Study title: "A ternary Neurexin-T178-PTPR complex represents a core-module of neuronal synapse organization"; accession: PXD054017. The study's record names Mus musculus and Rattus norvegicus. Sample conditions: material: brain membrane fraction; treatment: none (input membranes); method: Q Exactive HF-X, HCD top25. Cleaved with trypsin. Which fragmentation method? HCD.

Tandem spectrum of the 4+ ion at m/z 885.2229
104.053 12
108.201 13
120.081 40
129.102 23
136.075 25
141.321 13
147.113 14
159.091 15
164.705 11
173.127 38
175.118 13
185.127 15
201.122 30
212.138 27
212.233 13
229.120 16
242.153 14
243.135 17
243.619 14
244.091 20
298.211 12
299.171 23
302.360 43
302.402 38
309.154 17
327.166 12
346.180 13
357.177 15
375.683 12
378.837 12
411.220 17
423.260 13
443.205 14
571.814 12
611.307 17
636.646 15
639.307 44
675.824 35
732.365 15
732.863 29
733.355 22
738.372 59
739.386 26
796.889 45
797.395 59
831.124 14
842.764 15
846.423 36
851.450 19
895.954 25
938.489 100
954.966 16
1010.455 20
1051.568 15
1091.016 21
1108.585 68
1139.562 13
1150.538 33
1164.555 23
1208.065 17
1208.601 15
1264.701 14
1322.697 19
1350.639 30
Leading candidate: VTYESEKAELAELEVVLALQDVGISLVNNYTK - high, 99%
Formula: C158H257N37O54; Calculated mass: 3536.8502 Da; Matched intensity: 61%; Cleavages seen: 17 of 31; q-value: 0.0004; Residues the ladder does not order: V1-T2, Y3-L10, L17-Q20, D21-V22, Y30-T31
Interpreted peaks: 129.102: y1-H2O; 136.075: immonium Y; 147.113: y1; 173.127: a2; 185.127: int(LA); 201.122: b2; 229.120: int(EV); 242.153: int(LQ); 243.135: int(EL); 244.091: int(QD); 298.211: int(LAL); 346.180: b3-H2O; 357.177: int(LQD); 411.220: y3; 443.205: int(ELAE); 611.307: b11^2+; 639.307: y5; 675.824: b12^2+; 732.365: b13^2+; 738.372: y6; 739.386: y6 13C; 796.889: b14^2+; 797.395: b14^2+ 13C; 846.423: b15^2+; 851.450: y7; 895.954: b16^2+; 938.489: y8; 1051.568: y9; 1108.585: y10; 1150.538: b10; 1322.697: y12; 1350.639: b12